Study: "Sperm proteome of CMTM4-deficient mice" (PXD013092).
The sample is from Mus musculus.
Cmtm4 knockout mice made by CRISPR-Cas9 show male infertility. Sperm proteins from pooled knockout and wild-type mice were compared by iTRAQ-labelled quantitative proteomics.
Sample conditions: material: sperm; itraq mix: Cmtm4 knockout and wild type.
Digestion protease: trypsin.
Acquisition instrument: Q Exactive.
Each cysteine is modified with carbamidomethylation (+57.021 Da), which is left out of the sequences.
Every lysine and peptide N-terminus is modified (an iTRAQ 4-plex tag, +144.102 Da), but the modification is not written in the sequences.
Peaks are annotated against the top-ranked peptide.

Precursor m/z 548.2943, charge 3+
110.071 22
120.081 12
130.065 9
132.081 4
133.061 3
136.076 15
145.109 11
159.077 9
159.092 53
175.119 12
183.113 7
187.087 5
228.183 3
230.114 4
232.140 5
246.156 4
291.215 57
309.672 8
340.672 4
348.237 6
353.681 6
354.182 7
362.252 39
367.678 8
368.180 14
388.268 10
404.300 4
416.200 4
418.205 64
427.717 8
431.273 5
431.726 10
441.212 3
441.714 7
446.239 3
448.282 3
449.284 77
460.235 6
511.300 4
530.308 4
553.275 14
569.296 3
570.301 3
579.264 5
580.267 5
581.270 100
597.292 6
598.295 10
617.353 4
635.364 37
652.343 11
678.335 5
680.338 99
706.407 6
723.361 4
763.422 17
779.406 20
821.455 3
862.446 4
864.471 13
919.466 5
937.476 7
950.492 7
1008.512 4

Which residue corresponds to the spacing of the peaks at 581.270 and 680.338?
That is a gap of 99.068, so it matches valine (V) (residue mass 99.068).

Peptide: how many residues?
Residues: 13.

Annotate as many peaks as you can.
* 291.215 = y1
* 362.252 = y2
* 449.284 = y3
* 635.364 = y4
* 706.407 = y5
* 763.422 = y6
* 864.471 = y7
* 232.140 = b1
* 418.205 = b3
* 581.270 = b4
* 680.338 = b5
* 779.406 = b6
* 937.476 = b8
* 1008.512 = b9
* 431.273 = y3-H2O
* 617.353 = y4-H2O
* 309.672 = y4-NH3++
* 862.446 = b7-H2O
* 919.466 = b8-H2O
* 553.275 = a4
* 652.343 = a5
* 159.077 = int(TG)
* 230.114 = int(TGA)
* 136.076 = immonium Y
* 159.092 = immonium W
* 145.109 = whole tag

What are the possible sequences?
SADYVVTGAWSAK 0.99

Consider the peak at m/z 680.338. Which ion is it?
m/z 680.338 is b5: the first 5 residues (SADYV), charge 1+.